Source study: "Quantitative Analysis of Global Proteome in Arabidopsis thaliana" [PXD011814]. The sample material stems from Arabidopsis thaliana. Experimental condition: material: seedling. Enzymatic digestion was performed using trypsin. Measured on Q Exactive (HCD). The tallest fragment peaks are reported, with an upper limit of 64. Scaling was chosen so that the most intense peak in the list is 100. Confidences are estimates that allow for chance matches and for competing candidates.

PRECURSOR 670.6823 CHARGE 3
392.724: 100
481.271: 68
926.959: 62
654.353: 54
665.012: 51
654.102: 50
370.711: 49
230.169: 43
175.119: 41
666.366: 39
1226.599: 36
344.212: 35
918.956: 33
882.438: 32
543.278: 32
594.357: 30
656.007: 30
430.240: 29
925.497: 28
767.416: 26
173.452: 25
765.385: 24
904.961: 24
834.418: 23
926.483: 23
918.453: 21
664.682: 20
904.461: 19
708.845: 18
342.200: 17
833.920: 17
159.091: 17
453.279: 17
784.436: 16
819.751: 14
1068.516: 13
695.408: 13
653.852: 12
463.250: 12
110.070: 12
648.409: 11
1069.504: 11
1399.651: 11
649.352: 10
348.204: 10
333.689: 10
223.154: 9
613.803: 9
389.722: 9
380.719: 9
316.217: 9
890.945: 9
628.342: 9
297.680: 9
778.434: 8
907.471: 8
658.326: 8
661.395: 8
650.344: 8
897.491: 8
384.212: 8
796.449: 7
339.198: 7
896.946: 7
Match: (tmt)-NHITTEWDTPRPSAR
Conf.: 99%
Modifications: a TMT 6/10/11-plex tag on the N-terminus | Calculated monoisotopic mass: 2009.0282 Da | Precursor mass error: -1.5 ppm | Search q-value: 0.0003 | Neutral mass: 2009.025 Da
Fragment ions:
  110.070 immonium H
  159.091 immonium W
  175.119 y1
  230.169 intact tag
  297.680 b3(2+)
  316.217 a1
  333.689 y6-17(2+)
  339.198 b4-18(2+)
  342.200 y6(2+)
  344.212 b1
  348.204 b4(2+)
  384.212 y7-17(2+)
  389.722 b5-18(2+)
  392.724 y7(2+)
  430.240 y4
  453.279 a2
  463.250 b6(2+)
  481.271 b2
  543.278 y9(2+)
  594.357 b3
  613.803 b8(2+)
  658.326 y11(2+)
  664.682 parent-18(3+)
  665.012 parent-17(3+)
  666.366 y6-17
  695.408 b4
  708.845 y12(2+)
  765.385 y13(2+)
  767.416 y7-17
  778.434 b5-18
  784.436 y7
  796.449 b5
  833.920 y14(2+)
  834.418 y14(2+) iso1
  882.438 y8-17
  925.497 b6
  1068.516 y9-17
  1226.599 b8
  1399.651 y12-17